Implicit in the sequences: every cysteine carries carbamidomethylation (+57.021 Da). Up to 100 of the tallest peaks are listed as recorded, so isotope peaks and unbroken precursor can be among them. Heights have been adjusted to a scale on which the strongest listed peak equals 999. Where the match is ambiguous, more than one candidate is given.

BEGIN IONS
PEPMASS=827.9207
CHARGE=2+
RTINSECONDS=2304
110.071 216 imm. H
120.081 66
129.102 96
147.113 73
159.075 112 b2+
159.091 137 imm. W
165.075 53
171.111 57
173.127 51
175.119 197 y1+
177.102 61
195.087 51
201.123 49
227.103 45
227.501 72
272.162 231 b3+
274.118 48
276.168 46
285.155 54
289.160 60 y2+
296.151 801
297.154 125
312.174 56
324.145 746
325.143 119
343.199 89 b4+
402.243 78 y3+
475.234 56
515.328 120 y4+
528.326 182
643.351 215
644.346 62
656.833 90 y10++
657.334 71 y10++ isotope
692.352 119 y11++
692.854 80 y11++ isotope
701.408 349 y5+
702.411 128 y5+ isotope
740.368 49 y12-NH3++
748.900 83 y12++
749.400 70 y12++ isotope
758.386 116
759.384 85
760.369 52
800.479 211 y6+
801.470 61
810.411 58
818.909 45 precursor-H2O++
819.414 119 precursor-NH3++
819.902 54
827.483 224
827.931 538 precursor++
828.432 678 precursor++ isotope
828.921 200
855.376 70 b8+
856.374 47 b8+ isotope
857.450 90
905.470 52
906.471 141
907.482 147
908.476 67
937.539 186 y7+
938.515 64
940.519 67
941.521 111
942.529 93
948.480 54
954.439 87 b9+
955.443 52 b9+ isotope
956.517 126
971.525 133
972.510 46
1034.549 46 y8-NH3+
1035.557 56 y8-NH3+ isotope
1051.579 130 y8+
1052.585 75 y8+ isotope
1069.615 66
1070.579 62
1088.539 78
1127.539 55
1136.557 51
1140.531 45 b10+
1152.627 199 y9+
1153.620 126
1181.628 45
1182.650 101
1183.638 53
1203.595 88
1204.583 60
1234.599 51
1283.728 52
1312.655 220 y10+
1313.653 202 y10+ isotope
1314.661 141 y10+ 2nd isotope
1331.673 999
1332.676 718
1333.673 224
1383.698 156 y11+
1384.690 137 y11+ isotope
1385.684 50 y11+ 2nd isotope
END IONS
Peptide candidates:
* SALACTNHVWLLNR - 90%
Modifications: only the fixed ones | Theoretical neutral mass: 1653.8409 Da | Precursor mass error: -8.5 ppm | Matched intensity: 42% | Precursor neutral mass: 1653.827 Da

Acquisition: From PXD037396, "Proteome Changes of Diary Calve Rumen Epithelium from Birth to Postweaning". The sample comes from Bos taurus. Protease: trypsin. Recorded with HCD fragmentation (instrument: Q Exactive HF).